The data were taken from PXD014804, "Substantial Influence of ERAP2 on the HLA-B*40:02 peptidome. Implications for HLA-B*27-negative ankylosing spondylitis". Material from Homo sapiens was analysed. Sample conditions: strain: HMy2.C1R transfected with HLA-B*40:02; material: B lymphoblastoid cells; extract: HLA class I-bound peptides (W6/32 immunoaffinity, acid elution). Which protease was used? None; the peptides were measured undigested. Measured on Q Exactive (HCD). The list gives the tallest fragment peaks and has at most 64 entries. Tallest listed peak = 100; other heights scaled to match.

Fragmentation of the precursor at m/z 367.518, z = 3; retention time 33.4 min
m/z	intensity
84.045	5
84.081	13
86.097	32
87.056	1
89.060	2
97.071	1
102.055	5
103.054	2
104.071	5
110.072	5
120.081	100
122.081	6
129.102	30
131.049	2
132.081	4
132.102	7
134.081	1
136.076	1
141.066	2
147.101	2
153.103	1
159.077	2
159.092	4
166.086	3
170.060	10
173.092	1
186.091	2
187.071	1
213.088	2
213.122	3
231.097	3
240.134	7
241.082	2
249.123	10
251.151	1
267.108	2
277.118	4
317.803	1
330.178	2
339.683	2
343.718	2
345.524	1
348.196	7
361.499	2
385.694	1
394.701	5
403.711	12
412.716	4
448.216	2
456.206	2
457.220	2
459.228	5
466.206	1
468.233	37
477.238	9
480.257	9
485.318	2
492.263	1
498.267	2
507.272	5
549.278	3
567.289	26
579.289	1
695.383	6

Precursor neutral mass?
By the relation M = (m/z − 1.00728) × 3, M is 1099.532 Da.

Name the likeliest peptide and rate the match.
FEEKSGRTF, confident

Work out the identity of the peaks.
{"84.045": "Imm-E-H2O", "84.081": "Imm-K-NH3", "102.055": "Imm-E", "120.081": "Imm-F", "166.086": "y1", "249.123": "a2", "277.118": "b2", "339.683": "y6-NH3++", "348.196": "y6++", "403.711": "y7-H2O++", "412.716": "y7++", "459.228": "b8-H2O++", "468.233": "b8++", "477.238": "y8++", "480.257": "y4", "549.278": "y5-H2O", "567.289": "y5", "695.383": "y6"}

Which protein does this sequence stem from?
RNA polymerase II subunit A C-terminal domain phosphatase SSU72 (SSU72, Q9NP77), residues 179 to 187.

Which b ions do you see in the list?
b2 and b8.